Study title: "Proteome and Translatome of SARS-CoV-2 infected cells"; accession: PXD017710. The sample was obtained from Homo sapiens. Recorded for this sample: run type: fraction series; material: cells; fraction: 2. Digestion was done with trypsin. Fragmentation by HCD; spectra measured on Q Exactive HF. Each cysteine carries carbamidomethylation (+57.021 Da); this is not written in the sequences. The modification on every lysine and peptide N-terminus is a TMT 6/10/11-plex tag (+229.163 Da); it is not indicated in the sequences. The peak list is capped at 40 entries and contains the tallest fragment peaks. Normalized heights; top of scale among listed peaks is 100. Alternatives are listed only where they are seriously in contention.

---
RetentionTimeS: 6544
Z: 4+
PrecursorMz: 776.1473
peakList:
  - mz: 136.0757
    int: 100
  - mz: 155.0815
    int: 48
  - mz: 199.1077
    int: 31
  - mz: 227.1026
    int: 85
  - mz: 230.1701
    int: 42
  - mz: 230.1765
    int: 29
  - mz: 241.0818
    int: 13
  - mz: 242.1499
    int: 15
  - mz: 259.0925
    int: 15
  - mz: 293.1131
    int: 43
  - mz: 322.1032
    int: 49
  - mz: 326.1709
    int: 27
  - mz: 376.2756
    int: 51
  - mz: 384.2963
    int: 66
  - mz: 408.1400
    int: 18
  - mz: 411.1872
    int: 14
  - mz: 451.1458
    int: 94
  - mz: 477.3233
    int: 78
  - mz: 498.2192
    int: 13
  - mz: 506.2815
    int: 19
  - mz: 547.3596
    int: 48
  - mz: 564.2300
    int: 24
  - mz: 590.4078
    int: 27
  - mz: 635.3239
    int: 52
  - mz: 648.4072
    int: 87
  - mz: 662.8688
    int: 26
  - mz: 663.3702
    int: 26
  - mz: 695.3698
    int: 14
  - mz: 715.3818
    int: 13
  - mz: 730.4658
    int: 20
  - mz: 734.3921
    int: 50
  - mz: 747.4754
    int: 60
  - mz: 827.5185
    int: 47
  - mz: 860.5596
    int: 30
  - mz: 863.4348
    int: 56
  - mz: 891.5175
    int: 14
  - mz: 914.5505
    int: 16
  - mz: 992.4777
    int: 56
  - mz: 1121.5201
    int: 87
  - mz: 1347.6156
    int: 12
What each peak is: y1 = 376.28, y2 = 477.32, y3 = 590.41, y6 = 891.52, b2 = 506.28, b3 = 635.32, b4 = 734.39, b5 = 863.43, b6 = 992.48, b7 = 1121.52, b9 = 1347.62, y5-CH4SO = 730.47, y6-CH4SO = 827.52, y7-CH4SO = 914.55, internal PEV = 326.17, internal PPSE = 411.19, internal PPSES = 498.22, tag ion = 230.17
Candidates, best first:
- FEEVEEEPEVIPGPPSESPGM[+15.9949]LTK, probability 90%
Elemental formula: C132[13C]8H219N27[15N]2O47S | Calculated monoisotopic mass: 3100.5568 Da | Error: +1.1 ppm | Matched intensity: 42% | Backbone bonds with an ion: 11 of 23 | Protein's organism: Homo sapiens